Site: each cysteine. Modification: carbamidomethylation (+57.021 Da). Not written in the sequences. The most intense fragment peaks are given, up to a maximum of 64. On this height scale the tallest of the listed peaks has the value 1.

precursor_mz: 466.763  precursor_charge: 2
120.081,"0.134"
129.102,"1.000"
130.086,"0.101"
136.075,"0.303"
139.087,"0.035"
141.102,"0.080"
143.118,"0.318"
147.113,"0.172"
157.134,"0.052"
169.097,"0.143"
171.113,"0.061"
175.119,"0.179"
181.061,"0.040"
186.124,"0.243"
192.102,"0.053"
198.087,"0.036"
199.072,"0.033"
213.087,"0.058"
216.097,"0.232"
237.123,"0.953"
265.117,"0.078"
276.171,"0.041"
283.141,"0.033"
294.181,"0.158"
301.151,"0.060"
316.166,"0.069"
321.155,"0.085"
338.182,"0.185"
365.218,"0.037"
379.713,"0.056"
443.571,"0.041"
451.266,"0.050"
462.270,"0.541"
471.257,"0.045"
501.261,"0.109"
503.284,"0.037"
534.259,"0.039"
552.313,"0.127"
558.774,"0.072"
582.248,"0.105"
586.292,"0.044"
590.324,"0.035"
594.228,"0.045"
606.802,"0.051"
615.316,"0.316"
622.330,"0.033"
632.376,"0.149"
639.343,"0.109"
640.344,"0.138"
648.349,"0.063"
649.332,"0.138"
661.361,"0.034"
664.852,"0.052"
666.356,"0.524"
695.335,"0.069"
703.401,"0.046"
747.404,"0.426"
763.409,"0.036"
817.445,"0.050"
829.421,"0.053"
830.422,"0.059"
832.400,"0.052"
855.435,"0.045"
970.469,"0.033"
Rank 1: GKN[Deamidated]GIPAFK 99%
Mods: deamidation on N3 | Monoisotopic mass: 931.5127 Da | Bonds covered: 6 of 8 | Protein: Ig-like domain-containing protein (A0A8C4IS96) | Organism: Dicentrarchus labrax
Explained peaks:
120.081,"0.134" [imm. F]
129.102,"1.000" [y1-H2O+]
130.086,"0.101" [y1-NH3+]
136.075,"0.303" [?]
139.087,"0.035" [?]
141.102,"0.080" [?]
143.118,"0.318" [?]
147.113,"0.172" [y1+]
157.134,"0.052" [?]
169.097,"0.143" [b2-NH3+]
171.113,"0.061" [?]
175.119,"0.179" [?]
181.061,"0.040" [?]
186.124,"0.243" [b2+]
192.102,"0.053" [?]
198.087,"0.036" [?]
199.072,"0.033" [?]
213.087,"0.058" [?]
216.097,"0.232" [?]
237.123,"0.953" [?]
265.117,"0.078" [?]
276.171,"0.041" [y2-H2O+]
283.141,"0.033" [b3-H2O+]
294.181,"0.158" [y2+]
301.151,"0.060" [b3+]
316.166,"0.069" [internal PAF]
321.155,"0.085" [?]
338.182,"0.185" [?]
365.218,"0.037" [y3+]
379.713,"0.056" [?]
443.571,"0.041" [?]
451.266,"0.050" [?]
462.270,"0.541" [y4+]
471.257,"0.045" [b5+]
501.261,"0.109" [?]
503.284,"0.037" [?]
534.259,"0.039" [?]
552.313,"0.127" [?]
558.774,"0.072" [?]
582.248,"0.105" [?]
586.292,"0.044" [?]
590.324,"0.035" [?]
594.228,"0.045" [?]
606.802,"0.051" [?]
615.316,"0.316" [?]
622.330,"0.033" [?]
632.376,"0.149" [y6+]
639.343,"0.109" [b7+]
640.344,"0.138" [?]
648.349,"0.063" [?]
649.332,"0.138" [?]
661.361,"0.034" [?]
664.852,"0.052" [?]
666.356,"0.524" [?]
695.335,"0.069" [?]
703.401,"0.046" [?]
747.404,"0.426" [y7+]
763.409,"0.036" [?]
817.445,"0.050" [?]
829.421,"0.053" [?]
830.422,"0.059" [?]
832.400,"0.052" [?]
855.435,"0.045" [?]
970.469,"0.033" [?]

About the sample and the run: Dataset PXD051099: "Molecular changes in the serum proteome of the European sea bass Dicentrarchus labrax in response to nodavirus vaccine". Species sampled: Dicentrarchus labrax. The sample: material: blood serum. Enzymatic digestion was performed using trypsin. Note that the instrument was Orbitrap Exploris 480.